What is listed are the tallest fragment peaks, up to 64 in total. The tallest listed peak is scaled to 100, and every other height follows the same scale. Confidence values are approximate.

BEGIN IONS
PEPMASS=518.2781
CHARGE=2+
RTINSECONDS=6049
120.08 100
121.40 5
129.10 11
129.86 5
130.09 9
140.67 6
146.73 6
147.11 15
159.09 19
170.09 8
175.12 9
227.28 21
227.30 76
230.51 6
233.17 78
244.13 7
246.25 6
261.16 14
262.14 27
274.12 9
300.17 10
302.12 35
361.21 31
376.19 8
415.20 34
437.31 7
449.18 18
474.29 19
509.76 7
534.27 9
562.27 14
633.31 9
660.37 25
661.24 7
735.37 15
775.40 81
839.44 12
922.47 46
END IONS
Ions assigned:
120.08 F immonium
129.10 y1-H2O
130.09 y1-NH3
147.11 y1
159.09 W immonium
233.17 a2
244.13 y2-H2O
261.16 b2
262.14 y2
274.12 int(DW-CO)
300.17 int(WL)
302.12 int(DW)
361.21 y3
376.19 b3
415.20 int(DWL)
449.18 int(FDW)
474.29 y4
534.27 a4
562.27 b4
660.37 y5
775.40 y6
922.47 y7
Likeliest peptide: LFDWLVDK 90% or LFDWIVDK 10%
Leucine and isoleucine cannot be told apart here.
Mods: none; Cleavages seen: 7 of 7

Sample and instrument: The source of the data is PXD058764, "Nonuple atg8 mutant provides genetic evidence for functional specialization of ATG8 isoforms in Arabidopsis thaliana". Sample species: Arabidopsis thaliana. The sample: strain: Col-0; material: seedlings, 7-day-old; extract: streptavidin pull-down of biotinylated proteins, on-bead trypsin digest. Digest: trypsin. The fragmentation method was HCD, and the measurements were made on Orbitrap Exploris 480.